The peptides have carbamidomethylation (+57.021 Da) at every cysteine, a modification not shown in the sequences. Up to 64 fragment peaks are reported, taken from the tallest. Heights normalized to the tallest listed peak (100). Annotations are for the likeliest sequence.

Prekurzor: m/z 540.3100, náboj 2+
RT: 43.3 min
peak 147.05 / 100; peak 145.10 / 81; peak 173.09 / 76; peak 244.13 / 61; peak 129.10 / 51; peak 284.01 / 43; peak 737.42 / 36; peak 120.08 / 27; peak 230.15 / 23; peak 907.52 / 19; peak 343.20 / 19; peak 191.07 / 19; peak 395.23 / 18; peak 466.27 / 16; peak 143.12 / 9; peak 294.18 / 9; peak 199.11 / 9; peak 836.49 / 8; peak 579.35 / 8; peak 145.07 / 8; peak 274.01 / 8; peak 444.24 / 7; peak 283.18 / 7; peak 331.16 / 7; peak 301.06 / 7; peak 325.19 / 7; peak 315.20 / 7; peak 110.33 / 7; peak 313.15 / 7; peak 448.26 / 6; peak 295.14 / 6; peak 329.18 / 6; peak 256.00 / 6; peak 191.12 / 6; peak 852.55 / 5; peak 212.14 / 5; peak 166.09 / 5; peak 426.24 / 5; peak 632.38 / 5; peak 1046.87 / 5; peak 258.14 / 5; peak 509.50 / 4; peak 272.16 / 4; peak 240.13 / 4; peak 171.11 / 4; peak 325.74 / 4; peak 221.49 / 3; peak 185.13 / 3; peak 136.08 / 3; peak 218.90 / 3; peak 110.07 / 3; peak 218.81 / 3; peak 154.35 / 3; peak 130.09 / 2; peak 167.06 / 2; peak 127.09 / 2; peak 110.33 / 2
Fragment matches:
166.09 y1 +F
294.18 y2 +K
395.23 y3 +T
466.27 y4 +A
579.35 y5 +I
737.42 y7 +SA
836.49 y8 +V
907.52 y9 +A
173.09 b2 +TA
244.13 b3 +A
343.20 b4 +V
448.26 y4-H2O
325.19 b4-H2O
145.10 a2
315.20 a4
143.12 internal AV-CO
171.11 internal AV
185.13 internal AI
212.14 internal TK-H2O
230.15 internal TK
240.13 internal AVS-H2O
258.14 internal AVS
272.16 internal SAI
329.18 internal AAVS
120.08 imm F
Rank 1: TAAVSAIATKF
Estimated confidence: 99%
Also possible: none
PTMs: none; Elemental formula: C49H82N12O15; Calculated monoisotopic mass: 1078.6023 Da; Mass error: +2.9 ppm; Intensity explained: 57%; Cleavages seen: 8 of 10; Precursor neutral mass: 1078.605 Da; Residues the ladder does not order: T1-A2, S5-A6

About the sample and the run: Origin (species): Homo sapiens. The spectra were recorded with HCD fragmentation.